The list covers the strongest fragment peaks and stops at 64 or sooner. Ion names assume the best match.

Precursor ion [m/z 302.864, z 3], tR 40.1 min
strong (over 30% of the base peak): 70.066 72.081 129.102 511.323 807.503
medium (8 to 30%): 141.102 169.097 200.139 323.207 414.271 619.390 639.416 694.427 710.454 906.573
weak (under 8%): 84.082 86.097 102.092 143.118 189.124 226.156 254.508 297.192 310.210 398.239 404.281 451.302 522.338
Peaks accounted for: 189.124 y2 +GL, 414.271 y4 +PK, 511.323 y5 +P, 639.416 y6 +K, 710.454 y7 +A, 807.503 y8 +P, 906.573 p, 141.102 PA-CO internal, 169.097 PA internal, 200.139 AK internal, 226.156 KP internal, 297.192 PAK internal, 323.207 KPP internal, 451.302 KPPK internal, 619.390 PAKPPK internal, 70.066 Imm-P, 72.081 Imm-V, 84.082 Imm-K-NH3, 86.097 Imm-L/I
Best candidate: VPAKPPKGL - very strong, 99%
Calculated mass: 905.5698 Da
Share of listed intensity explained: 82%
Backbone bonds with an ion: 6 of 8
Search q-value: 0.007
Stretches of unproven order: P6-K7, G8-L9

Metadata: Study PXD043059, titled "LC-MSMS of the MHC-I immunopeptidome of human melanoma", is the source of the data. The sample is from Homo sapiens. The sample: extract: MHC class I immunoprecipitated peptides. Protease: none. What were the spectra measured on? orbitrap.